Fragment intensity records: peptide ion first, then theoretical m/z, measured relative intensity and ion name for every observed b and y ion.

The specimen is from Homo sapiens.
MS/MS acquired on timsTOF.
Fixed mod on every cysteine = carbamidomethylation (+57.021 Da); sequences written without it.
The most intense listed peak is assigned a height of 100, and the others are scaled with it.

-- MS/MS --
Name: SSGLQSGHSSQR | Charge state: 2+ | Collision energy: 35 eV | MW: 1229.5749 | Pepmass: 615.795
Peak m/z	rel_int	label
345.1768	11	b4
390.2096	33	y3
473.2354	63	b5
477.2416	43	y4
614.3005	74	y5
671.3220	35	y6
758.3540	100	y7
841.3799	29	b9
886.4126	31	y8
999.4966	26	y9
1056.5181	39	y10

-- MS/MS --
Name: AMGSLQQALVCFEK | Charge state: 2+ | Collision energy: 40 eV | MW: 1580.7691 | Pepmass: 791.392
Peak m/z	rel_int	label
260.1064	100	b3
347.1384	47	b4
423.2238	53	y3
460.2224	52	b5
583.2545	30	y4
682.3229	35	y5
716.3396	49	b7
795.4069	49	y6
866.4440	49	y7
900.4608	37	b9
994.5026	49	y8
1122.5612	41	y9
1379.6987	41	y12

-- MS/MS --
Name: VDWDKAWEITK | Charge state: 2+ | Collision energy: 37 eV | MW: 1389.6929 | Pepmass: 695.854
Peak m/z	rel_int	label
361.2445	78	y3
490.2871	56	y4
676.3665	100	y5
715.3409	68	b6
747.4036	60	y6
901.4203	50	b7
990.5255	11	y8
1143.5470	82	b9

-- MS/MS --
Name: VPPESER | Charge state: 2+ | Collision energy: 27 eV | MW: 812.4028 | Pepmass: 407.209
Peak m/z	rel_int	label
197.1284	11	b2
294.1812	13	b3
510.2558	20	b5
520.2361	33	y4
617.2889	100	y5
639.2985	13	b6
714.3417	20	y6

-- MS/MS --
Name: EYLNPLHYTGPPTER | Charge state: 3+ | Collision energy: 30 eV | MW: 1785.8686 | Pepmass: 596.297
Peak m/z	rel_int	label
502.2620	34	y4
529.2567	100	y9²⁺
566.2771	72	b9²⁺
599.3148	40	y5
634.3251	50	y11²⁺
656.3362	30	y6
691.3466	56	y12²⁺
691.8406	48	b12²⁺
747.8886	72	y13²⁺
757.3839	15	y7
920.4472	19	y8

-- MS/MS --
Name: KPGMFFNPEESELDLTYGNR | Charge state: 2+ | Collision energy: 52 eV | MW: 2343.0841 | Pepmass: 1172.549
Peak m/z	rel_int	label
610.2944	72	y5
708.3538	36	b6
723.3784	100	y6
822.3967	54	b7
919.4495	92	b8
951.4894	47	y8
1048.4921	55	b9
1167.5641	65	y10
1264.5667	23	b11
1296.6067	31	y11
1522.7020	54	y13